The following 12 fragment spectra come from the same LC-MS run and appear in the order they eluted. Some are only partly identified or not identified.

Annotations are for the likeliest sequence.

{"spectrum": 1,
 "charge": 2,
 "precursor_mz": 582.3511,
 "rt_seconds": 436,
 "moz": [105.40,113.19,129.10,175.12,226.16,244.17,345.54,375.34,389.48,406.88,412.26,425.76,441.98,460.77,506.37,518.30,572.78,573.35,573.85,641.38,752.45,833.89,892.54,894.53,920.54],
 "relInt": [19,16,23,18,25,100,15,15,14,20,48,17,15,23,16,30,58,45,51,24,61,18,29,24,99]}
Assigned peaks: no ion series assigned
Putative IDs: unidentified

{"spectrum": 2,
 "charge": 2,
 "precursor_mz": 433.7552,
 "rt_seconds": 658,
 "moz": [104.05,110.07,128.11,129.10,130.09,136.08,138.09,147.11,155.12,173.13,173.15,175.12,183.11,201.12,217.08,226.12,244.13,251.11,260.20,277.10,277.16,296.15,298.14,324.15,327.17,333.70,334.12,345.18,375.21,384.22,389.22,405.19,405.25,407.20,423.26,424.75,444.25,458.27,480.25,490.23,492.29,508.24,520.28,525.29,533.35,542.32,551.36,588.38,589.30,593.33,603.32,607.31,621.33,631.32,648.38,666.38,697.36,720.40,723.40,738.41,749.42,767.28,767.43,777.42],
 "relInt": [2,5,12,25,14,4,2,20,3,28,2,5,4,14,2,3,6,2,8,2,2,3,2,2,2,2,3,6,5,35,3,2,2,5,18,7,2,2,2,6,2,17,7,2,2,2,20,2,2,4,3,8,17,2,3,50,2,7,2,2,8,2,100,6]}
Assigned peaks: no ion series assigned
Putative IDs: unidentified

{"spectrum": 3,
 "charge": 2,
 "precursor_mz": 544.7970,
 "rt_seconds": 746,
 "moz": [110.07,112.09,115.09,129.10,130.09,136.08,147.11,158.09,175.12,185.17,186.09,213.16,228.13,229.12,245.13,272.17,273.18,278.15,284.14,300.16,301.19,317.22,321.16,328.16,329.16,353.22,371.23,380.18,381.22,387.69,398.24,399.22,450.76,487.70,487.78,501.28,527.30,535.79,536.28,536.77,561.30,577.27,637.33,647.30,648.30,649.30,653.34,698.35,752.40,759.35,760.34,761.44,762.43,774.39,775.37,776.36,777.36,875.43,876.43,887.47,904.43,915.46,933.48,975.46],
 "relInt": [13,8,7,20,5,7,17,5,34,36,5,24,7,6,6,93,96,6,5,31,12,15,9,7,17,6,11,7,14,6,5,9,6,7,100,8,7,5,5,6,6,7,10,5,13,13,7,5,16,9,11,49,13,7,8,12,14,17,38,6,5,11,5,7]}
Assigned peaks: no ion series assigned
Putative IDs: no reliable match

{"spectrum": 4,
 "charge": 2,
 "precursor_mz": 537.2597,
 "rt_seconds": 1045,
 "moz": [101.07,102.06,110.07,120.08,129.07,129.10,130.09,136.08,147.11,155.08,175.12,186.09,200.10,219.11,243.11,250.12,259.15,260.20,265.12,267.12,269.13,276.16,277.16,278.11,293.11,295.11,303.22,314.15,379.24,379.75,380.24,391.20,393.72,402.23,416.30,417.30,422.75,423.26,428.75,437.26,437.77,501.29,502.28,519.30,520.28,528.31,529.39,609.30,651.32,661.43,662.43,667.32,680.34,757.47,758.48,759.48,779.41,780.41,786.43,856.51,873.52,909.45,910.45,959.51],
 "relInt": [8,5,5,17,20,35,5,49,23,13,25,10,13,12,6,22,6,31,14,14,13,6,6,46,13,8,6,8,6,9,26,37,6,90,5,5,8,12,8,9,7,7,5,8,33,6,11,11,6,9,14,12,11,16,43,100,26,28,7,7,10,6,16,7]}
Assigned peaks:
* 147.11 = y1
* 680.34 = y5
* 779.41 = y6
* 910.45 = y7
* 295.11 = b2
* 129.10 = y1-H2O
* 130.09 = y1-NH3
* 267.12 = a2
* 120.08 = immonium F
* 136.08 = immonium Y
Putative IDs:
1) YMVFRDDK [0.70]

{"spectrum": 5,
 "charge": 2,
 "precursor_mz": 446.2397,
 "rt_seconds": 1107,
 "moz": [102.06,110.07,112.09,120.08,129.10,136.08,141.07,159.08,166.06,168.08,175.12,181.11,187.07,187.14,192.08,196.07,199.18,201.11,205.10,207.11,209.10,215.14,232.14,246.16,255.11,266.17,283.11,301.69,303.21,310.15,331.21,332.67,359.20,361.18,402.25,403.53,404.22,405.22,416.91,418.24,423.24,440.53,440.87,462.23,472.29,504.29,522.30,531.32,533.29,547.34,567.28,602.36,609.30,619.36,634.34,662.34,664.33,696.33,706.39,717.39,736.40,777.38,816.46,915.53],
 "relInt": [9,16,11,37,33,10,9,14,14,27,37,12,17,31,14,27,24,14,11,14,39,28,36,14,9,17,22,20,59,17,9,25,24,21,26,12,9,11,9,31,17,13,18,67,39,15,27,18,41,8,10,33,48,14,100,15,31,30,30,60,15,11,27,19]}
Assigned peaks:
* 175.12 = y1
* 232.14 = y2
* 331.21 = y3
* 402.25 = y4
* 533.29 = y5
* 634.34 = y6
* 112.09 = immonium R-NH3
Putative IDs:
1) SGITMAVGR [0.90]

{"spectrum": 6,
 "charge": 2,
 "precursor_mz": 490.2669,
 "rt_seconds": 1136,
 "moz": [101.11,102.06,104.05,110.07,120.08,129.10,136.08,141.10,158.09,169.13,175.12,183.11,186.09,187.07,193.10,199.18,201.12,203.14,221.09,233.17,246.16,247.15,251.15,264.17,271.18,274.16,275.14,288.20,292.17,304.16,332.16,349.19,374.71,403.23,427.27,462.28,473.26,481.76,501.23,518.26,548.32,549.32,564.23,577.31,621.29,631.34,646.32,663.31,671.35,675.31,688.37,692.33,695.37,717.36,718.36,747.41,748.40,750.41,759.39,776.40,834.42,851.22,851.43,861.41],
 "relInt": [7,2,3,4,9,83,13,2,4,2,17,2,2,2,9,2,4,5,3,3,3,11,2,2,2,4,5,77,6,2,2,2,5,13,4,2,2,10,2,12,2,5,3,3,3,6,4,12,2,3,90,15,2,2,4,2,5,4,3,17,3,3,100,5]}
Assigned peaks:
* 175.12 = y1
* 288.20 = y2
* 403.23 = y3
* 688.37 = y6
* 851.43 = y7
* 292.17 = b2
* 577.31 = b5
* 692.33 = b6
* 158.09 = y1-NH3
* 271.18 = y2-NH3
* 274.16 = b2-H2O
* 275.14 = b2-NH3
* 675.31 = b6-NH3
* 101.11 = a1
* 264.17 = a2
* 481.76 = prec-NH3^2
* 136.08 = immonium Y
Putative IDs:
1) KYDGIDLR [0.65]

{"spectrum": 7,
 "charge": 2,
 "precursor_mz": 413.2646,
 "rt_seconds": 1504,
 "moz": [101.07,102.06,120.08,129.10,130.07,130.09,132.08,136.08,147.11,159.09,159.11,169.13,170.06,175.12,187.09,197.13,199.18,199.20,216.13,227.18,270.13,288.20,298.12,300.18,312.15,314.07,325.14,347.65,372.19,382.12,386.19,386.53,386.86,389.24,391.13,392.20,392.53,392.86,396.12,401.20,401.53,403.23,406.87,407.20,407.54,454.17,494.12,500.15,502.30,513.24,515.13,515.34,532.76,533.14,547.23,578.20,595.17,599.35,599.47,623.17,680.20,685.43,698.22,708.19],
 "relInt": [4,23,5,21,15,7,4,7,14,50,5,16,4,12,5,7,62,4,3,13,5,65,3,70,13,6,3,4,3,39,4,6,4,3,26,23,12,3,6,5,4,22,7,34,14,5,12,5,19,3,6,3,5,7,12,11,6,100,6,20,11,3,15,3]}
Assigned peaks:
* 175.12 = y1
* 288.20 = y2
* 403.23 = y3
* 502.30 = y4
* 599.35 = y5
* 300.18 = y5^2
* 227.18 = b2
* 199.18 = a2
Putative IDs:
1) LIPVDIR [0.80]

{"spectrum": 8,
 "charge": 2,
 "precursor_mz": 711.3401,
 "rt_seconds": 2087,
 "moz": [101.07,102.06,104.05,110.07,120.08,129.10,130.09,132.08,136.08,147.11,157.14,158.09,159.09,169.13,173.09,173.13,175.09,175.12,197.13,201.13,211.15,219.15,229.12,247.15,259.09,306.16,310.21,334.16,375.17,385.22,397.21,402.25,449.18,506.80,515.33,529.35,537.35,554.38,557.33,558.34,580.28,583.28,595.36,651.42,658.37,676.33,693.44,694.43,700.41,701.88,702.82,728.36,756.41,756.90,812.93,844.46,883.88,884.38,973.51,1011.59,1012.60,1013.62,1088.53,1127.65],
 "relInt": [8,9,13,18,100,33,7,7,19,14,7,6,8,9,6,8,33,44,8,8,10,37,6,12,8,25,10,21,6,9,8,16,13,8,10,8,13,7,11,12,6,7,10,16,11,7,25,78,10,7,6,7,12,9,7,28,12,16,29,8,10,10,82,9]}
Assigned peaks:
* 175.12 = y1
* 529.35 = y5
* 844.46 = y8
* 973.51 = y9
* 1088.53 = y10
* 334.16 = b2
* 449.18 = b3
* 158.09 = y1-NH3
* 306.16 = a2
* 702.82 = prec-NH3^2
* 102.06 = immonium E
* 120.08 = immonium F
* 159.09 = immonium W
Putative IDs:
1) FWDEGEELAGLR [0.75]

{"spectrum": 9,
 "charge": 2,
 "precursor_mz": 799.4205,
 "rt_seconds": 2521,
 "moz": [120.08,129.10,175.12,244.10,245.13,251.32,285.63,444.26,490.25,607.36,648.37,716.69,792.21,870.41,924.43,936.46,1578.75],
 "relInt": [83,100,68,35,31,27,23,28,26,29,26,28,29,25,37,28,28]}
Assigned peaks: no ion series assigned
Putative IDs: no reliable match

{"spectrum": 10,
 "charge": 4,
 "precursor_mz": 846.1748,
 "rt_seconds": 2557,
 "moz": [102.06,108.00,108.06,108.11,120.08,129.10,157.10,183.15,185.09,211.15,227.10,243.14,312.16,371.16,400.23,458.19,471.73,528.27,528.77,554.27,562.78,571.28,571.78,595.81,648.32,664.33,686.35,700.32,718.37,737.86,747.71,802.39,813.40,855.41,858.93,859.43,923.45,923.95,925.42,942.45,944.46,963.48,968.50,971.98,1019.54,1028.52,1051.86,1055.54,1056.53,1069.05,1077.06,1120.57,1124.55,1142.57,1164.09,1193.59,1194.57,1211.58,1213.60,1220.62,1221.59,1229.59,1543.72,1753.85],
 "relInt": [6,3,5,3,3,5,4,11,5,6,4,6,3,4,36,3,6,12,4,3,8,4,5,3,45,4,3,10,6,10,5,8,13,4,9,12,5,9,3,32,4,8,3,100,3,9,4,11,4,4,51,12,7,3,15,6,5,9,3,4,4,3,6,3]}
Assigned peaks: no ion series assigned
Putative IDs: unidentified

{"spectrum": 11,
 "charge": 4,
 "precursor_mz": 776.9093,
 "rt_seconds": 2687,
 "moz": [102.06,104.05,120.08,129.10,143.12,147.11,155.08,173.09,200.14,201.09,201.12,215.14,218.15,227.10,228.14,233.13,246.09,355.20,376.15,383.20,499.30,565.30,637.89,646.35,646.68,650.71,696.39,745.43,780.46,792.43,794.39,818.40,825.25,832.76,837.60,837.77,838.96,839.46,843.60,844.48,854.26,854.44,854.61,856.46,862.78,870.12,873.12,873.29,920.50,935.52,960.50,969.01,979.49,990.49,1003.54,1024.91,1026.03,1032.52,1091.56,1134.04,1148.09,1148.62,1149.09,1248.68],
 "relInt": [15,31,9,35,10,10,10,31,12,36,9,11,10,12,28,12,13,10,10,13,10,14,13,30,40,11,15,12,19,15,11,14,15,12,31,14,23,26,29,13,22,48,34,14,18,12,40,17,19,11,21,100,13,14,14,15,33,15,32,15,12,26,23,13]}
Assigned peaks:
* 147.11 = y1
* 838.96 = y14^2
* 920.50 = y15^2
* 969.01 = y16^2
* 646.35 = y16^3
* 1026.03 = y17^2
* 1091.56 = y18^2
* 1148.09 = y19^2
* 228.14 = b2
* 129.10 = y1-H2O
* 960.50 = y16-NH3^2
* 792.43 = b8-H2O
* 200.14 = a2
* 376.15 = PYD internal
* 383.20 = PEGV internal
* 102.06 = immonium E
* 104.05 = immonium M
* 120.08 = immonium F
* 646.68 = y16^3 13C
* 839.46 = y14^2 13C
Putative IDs:
1) INPEGVSLIMNPYDEFAVEEALRIKEK [0.90]

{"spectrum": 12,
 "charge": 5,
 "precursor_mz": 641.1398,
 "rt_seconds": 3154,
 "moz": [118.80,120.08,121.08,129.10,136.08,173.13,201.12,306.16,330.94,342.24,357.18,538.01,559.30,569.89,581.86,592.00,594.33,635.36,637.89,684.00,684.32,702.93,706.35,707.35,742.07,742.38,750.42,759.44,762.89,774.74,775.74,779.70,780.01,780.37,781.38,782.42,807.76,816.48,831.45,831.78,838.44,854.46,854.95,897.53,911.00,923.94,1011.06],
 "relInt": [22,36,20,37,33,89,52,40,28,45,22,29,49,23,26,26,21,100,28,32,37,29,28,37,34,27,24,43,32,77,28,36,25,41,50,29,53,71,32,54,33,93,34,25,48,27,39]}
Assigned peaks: no ion series assigned
Putative IDs: no peptide assigned

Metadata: Sampled organism(s): Desulfofundulus sp. TPOSR. Conditions of this sample: strain: TPOSR (DSM 110707); genome: GCF_011393055.1; material: cells; treatment: lactate (20 mM) as electron donor; time: mid-exponential phase. The proteins underwent trypsin digestion. Measured on Orbitrap Exploris 480 (HCD).